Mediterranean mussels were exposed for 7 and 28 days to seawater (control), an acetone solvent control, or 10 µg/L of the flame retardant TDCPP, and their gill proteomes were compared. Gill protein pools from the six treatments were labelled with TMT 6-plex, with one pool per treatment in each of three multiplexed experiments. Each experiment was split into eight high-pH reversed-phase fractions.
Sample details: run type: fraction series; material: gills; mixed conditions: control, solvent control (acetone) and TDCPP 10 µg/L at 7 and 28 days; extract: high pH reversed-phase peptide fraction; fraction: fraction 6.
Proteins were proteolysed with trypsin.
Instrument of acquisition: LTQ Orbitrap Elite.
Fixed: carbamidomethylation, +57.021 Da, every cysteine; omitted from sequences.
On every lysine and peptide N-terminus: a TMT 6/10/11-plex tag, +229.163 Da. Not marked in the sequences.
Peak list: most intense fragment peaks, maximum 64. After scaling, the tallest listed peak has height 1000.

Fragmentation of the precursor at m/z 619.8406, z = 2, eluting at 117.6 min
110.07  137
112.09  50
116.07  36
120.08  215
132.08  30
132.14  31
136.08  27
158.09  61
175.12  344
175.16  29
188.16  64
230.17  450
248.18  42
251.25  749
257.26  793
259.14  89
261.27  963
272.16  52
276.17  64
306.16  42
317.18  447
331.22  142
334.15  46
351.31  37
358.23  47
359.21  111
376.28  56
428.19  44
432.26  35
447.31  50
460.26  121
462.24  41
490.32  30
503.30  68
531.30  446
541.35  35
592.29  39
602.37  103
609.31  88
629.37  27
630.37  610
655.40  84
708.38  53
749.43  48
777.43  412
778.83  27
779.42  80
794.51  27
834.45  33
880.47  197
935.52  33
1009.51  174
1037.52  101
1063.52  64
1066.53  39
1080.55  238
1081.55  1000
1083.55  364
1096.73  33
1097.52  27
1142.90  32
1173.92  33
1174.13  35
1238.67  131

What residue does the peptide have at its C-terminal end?
Arginine, R.

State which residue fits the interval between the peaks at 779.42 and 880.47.
Gap 101.05: threonine (T), residue mass 101.05.

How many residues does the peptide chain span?
Residues: 8.

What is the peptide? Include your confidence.
ETAVFWTR (99%)

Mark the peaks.
y1 = 175.12 | y2 = 276.17 | y3 = 462.24 | y4 = 609.31 | y5 = 708.38 | y6 = 779.42 | y7 = 880.47 | b1 = 359.21 | b2 = 460.26 | b3 = 531.30 | b4 = 630.37 | b5 = 777.43 | y1-NH3 = 158.09 | y2-NH3 = 259.14 | y4-NH3 = 592.29 | a1 = 331.22 | a2 = 432.26 | a3 = 503.30 | a4 = 602.37 | parent = 1238.67 | internal TAV = 272.16 | immonium R-NH3 = 112.09 | immonium F = 120.08 | whole tag = 230.17

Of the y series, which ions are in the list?
y1, y2, y3, y4, y5, y6 and y7.

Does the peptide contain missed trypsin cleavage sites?
No site was missed.

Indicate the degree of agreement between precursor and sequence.
The error is +0.7 ppm relative to the theoretical m/z of 619.8402.